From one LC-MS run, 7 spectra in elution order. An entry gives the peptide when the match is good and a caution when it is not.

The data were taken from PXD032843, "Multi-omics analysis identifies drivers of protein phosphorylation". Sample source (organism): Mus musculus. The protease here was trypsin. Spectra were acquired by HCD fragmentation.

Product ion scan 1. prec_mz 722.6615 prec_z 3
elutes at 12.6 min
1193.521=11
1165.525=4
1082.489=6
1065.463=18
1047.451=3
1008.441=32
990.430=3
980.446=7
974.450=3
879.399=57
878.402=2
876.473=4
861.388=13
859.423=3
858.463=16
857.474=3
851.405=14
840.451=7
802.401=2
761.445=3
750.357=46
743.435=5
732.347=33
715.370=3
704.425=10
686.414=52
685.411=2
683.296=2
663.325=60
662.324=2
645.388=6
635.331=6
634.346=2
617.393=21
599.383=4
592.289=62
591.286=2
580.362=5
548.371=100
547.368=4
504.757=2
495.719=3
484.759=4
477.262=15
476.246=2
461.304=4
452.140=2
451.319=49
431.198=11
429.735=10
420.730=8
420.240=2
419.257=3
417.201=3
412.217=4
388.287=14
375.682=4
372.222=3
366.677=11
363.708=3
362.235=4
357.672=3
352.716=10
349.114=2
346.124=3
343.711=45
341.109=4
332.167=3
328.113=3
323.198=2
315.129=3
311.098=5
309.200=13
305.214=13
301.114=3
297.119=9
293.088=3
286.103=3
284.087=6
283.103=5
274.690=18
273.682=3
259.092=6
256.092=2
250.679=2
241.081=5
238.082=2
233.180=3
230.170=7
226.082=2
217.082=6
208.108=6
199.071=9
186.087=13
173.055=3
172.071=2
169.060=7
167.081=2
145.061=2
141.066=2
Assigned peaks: y1 +K(+304.21) = 451.319; y2 +P = 548.371; y2^2+ = 274.690; y3 +S(+79.97) = 715.370; y4 +S = 802.401; y5 +G = 859.423; b1 +(+304.21)-G = 362.235; b2 +D = 477.262; b3 +D = 592.289; b4 +A = 663.325; b5 +S = 750.357; b6 +E = 879.399; b7 +E = 1008.441; b8 +G = 1065.463; b9 +Q = 1193.521; y3-H3PO4 = 617.393; y3-H3PO4^2+ = 309.200; y4-H3PO4 = 704.425; y4-H3PO4^2+ = 352.716; y5-H3PO4 = 761.445; b5-H2O = 732.347; b6-H2O = 861.388; b7-H2O = 990.430; b8-H2O = 1047.451; a4 = 635.331; a6 = 851.405; a7 = 980.446; a9 = 1165.525; int(GS) = 145.061; int(NG) = 172.071; int(GQ) = 186.087; int(SE-H2O) = 199.071; int(SE) = 217.082; int(EE-H2O) = 241.081; int(EE) = 259.092; int(EGQ-H2O) = 297.119; int(EGQ) = 315.129; int(SEE-H2O) = 328.113; int(SEE) = 346.124; whole tag = 305.214
Assignment: (+304.21)-GDDASEEGQNGSS(+79.97)PK(+304.21) (99%)

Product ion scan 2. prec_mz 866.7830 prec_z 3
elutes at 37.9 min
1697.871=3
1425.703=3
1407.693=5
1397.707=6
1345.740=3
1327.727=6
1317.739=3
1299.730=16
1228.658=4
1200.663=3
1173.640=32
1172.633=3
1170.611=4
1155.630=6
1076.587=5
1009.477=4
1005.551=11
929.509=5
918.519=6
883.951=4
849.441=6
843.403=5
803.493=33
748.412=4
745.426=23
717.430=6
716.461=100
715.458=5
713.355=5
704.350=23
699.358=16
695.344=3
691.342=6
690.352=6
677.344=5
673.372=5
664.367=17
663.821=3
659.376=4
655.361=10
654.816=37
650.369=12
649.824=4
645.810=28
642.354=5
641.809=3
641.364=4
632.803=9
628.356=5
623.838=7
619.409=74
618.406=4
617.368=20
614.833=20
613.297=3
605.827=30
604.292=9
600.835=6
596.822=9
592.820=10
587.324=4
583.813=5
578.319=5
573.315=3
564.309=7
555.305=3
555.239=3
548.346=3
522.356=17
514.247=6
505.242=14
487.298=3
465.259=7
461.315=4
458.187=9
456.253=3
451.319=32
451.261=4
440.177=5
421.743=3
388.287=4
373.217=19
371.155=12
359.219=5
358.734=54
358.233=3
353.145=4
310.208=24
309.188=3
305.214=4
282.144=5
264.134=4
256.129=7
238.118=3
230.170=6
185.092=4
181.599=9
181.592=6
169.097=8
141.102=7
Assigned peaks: y1 +K(+304.21) = 451.319; y2 +A = 522.356; y3 +P = 619.409; y3^2+ = 310.208; y4 +P = 716.461; y4^2+ = 358.734; y5 +S = 803.493; y6 +D = 918.519; y7 +S = 1005.551; y8 +A = 1076.587; y9 +P = 1173.640; y9^2+ = 587.324; b1 +(+304.21)-R = 461.315; b2 +S = 548.346; b4 +S(+79.97)Q = 843.403; b6^2+ +PS = 514.247; b8^2+ +PT = 613.297; b9^2+ +T = 663.821; b10 +V = 1425.703; b10^2+ = 713.355; y9-H2O = 1155.630; y9-H2O^2+ = 578.319; b3-H3PO4 = 617.368; b3-H3PO4^2+ = 309.188; b4-H3PO4 = 745.426; b4-H3PO4^2+ = 373.217; b5-H3PO4^2+ = 421.743; b6-H3PO4 = 929.509; b6-H2O = 1009.477; b6-H3PO4^2+ = 465.259; b6-H2O^2+ = 505.242; b8-H3PO4^2+ = 564.309; b8-H2O^2+ = 604.292; b9-H3PO4 = 1228.658; b9-H3PO4^2+ = 614.833; b9-H2O^2+ = 654.816; b10-H3PO4 = 1327.727; b10-H2O = 1407.693; b10-H3PO4^2+ = 664.367; b10-H2O^2+ = 704.350; b12-H3PO4^2+ = 748.412; b14-H3PO4 = 1697.871; b14-H3PO4^2+ = 849.441; a10 = 1397.707; int(PA-CO) = 141.102; int(PA) = 169.097; int(PS) = 185.092; int(PAS-H2O) = 238.118; int(PAS) = 256.129; int(PSP-H2O) = 264.134; int(PSP) = 282.144; int(PASD) = 371.155; int(PASDS) = 458.187; int(PASDSP) = 555.239; whole tag = 305.214
Assignment: (+304.21)-RSS(+79.97)QPSPTTVPASDSPPAK(+304.21) (90%); alternatively (+304.21)-RS(+79.97)SQPSPTTVPASDSPPAK(+304.21) (10%)
The peaks do not settle the modification site.

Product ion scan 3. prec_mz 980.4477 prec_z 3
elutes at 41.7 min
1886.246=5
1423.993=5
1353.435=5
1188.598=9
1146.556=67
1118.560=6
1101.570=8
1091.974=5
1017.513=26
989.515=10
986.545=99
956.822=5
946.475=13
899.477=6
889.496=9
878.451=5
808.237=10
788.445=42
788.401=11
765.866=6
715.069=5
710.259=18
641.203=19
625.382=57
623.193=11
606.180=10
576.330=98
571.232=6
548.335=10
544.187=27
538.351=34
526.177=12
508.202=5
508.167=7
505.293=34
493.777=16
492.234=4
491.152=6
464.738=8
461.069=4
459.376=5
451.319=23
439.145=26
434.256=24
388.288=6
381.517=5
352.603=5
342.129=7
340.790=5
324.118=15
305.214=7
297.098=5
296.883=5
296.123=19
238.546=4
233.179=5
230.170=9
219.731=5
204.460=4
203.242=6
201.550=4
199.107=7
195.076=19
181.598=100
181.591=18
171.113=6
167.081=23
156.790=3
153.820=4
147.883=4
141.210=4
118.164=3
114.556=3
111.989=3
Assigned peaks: y1 +K(+304.21) = 451.319; y2 +S = 538.351; y3 +S = 625.382; y4 +Y = 788.445; y5 +T = 889.496; y6 +P = 986.545; y6^2+ = 493.777; y7 +D = 1101.570; y8 +S = 1188.598; b1 +(+304.21)-E = 434.256; b2 +A = 505.293; b3 +A = 576.330; b5 +PD = 788.401; b7 +TG = 946.475; b8 +A = 1017.513; b9 +E = 1146.556; a3 = 548.335; a8 = 989.515; a9 = 1118.560; int(PT-CO) = 171.113; int(PT) = 199.107; int(PED-H2O) = 324.118; int(PED) = 342.129; int(EPS(+79.97)P) = 491.152; int(PEDSD) = 544.187; int(PDTGAE) = 571.232; int(PS(+79.97)PED) = 606.180; whole tag = 305.214
Assignment: (+304.21)-EAAPDTGAEPS(+79.97)PEDSDPTYSSK(+304.21) (98%)

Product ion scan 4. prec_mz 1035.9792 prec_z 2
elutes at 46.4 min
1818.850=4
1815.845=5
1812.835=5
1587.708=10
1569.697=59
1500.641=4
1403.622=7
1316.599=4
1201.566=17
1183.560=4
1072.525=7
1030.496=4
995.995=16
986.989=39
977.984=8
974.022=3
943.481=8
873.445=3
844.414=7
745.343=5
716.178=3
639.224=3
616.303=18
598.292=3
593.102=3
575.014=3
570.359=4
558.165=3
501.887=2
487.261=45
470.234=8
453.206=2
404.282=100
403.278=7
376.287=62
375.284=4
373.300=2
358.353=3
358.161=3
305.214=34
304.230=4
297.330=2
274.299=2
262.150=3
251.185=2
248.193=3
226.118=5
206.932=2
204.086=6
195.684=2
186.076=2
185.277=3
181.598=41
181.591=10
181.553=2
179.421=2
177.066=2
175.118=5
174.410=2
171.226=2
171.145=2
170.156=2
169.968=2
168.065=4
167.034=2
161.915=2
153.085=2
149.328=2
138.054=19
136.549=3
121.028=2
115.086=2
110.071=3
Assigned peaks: y1 +R = 175.118; y2 +S = 262.150; y4 +PQ = 487.261; y5 +E = 616.303; y6 +E = 745.343; y7 +V = 844.414; y8 +V = 943.481; y9 +E = 1072.525; y10 +E = 1201.566; y11 +D = 1316.599; y12 +S = 1403.622; b1 +(+304.21)-V = 404.282; y4-NH3 = 470.234; y5-H2O = 598.292; y10-H2O = 1183.560; y14-H3PO4 = 1569.697; b3-H3PO4 = 570.359; b7-H3PO4 = 1030.496; a1 = 376.287; prec-H3PO4^2+ = 986.989; int(PQ) = 226.118; int(EEV) = 358.161; whole tag = 305.214
Assignment: (+304.21)-VPS(+79.97)SDEEVVEEPQSR (98%)

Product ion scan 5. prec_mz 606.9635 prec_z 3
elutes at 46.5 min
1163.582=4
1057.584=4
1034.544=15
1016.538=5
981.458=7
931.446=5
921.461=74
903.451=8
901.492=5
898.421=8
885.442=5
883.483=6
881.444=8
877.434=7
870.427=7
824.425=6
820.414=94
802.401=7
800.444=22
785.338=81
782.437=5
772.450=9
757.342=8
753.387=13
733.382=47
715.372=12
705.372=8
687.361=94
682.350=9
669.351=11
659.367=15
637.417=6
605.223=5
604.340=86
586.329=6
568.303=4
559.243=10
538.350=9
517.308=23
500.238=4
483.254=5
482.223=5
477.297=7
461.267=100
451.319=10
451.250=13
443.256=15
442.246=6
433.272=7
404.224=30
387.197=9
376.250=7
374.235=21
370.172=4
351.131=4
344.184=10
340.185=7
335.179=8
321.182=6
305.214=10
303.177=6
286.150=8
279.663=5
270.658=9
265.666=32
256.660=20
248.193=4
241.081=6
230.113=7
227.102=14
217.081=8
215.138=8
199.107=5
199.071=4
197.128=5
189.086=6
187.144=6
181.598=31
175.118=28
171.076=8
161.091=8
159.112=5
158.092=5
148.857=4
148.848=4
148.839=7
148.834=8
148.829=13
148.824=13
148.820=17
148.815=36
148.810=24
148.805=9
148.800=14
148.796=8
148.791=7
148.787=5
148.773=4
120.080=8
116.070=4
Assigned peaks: y1 +R = 175.118; y2 +Q = 303.177; y3 +T = 404.224; y4 +L = 517.308; y5 +S = 604.340; y6 +E = 733.382; y7 +S = 820.414; y8 +T = 921.461; y9 +L = 1034.544; y10 +E = 1163.582; b2 +(+304.21)-S(+79.97)S = 559.243; b4 +PE = 785.338; b5 +L = 898.421; y1-NH3 = 158.092; y2-NH3 = 286.150; y3-NH3 = 387.197; y5-H2O = 586.329; y6-H2O = 715.372; y7-H2O = 802.401; y8-H2O = 903.451; y9-H2O = 1016.538; b2-H3PO4 = 461.267; b4-H3PO4 = 687.361; b5-H3PO4 = 800.444; b6-H3PO4 = 901.492; b6-H2O = 981.458; a4 = 757.342; a5 = 870.427; int(TS-CO) = 161.091; int(TS-H2O) = 171.076; int(LT-CO) = 187.144; int(TS) = 189.086; int(LT-H2O) = 197.128; int(SE-H2O) = 199.071; int(PE-CO) = 199.107; int(LT) = 215.138; int(SE) = 217.081; int(PE) = 227.102; int(TQ) = 230.113; int(PEL) = 340.185; whole tag = 305.214
Assignment: (+304.21)-S(+79.97)SPELTSESLTQR (60%); alternatively (+304.21)-SS(+79.97)PELTSESLTQR (40%)
The peaks do not settle the modification site.

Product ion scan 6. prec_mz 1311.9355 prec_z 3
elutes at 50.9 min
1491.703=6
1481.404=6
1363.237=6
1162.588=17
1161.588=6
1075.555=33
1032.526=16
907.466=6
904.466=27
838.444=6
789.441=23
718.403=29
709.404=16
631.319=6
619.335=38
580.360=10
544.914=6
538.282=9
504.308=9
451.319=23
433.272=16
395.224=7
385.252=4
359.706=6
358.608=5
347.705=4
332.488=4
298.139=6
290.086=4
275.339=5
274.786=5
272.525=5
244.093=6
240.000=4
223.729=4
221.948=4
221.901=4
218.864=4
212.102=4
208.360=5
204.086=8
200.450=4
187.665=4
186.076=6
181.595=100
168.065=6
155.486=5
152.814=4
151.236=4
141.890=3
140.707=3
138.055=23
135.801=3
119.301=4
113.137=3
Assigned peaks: y1 +K(+304.21) = 451.319; y2 +E = 580.360; y3 +E = 709.404; y4 +E = 838.444; b1 +(+304.21)-Q = 433.272; b2 +A = 504.308; b3 +D = 619.335; b4 +V = 718.403; b5 +A = 789.441; b6 +D = 904.466; b7 +Q = 1032.526; y5-H3PO4 = 907.466; y7-H3PO4 = 1075.555; y7-H3PO4^2+ = 538.282; y8-H3PO4 = 1162.588; int(DQ) = 244.093; int(PAE) = 298.139
Assignment: (+304.21)-QADVADQQTTELPAENGETENQSPAS(+79.97)EEEK(+304.21) (99%)

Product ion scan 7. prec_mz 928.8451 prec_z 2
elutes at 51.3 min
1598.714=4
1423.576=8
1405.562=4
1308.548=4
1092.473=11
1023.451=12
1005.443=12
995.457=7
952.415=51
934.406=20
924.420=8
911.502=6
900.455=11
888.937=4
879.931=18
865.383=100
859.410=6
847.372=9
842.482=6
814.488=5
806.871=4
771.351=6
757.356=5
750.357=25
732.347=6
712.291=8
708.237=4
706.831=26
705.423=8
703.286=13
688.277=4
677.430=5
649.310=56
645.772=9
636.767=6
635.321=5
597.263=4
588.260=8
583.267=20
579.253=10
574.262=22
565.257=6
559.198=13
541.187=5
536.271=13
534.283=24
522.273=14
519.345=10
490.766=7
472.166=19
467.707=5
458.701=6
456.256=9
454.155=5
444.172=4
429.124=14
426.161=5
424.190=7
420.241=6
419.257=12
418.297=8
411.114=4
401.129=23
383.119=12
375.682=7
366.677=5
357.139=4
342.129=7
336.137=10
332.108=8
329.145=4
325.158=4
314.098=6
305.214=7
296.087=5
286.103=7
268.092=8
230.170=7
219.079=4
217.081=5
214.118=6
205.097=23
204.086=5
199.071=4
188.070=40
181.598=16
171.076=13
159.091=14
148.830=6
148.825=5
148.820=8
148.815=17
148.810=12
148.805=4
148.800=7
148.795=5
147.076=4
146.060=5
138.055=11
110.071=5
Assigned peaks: y1 +W = 205.097; y2 +M = 336.137; b1 +(+304.21)-N = 419.257; b2 +D = 534.283; b3 +D = 649.310; b4 +T = 750.357; b5 +D = 865.383; b6 +S = 952.415; b7 +A = 1023.451; b4-H2O = 732.347; b5-H2O = 847.372; b6-H2O = 934.406; b7-H2O = 1005.443; b8-H3PO4 = 1092.473; b10-H3PO4 = 1308.548; b11-H3PO4 = 1423.576; a6 = 924.420; a7 = 995.457; int(DDT-H2O) = 314.098; int(DDT) = 332.108; imm. W = 159.091; whole tag = 305.214
Assignment: (+304.21)-NDDTDSAS(+79.97)TDDMW (80%); alternatively (+304.21)-NDDTDSAST(+79.97)DDMW (20%)
The peaks do not settle the modification site.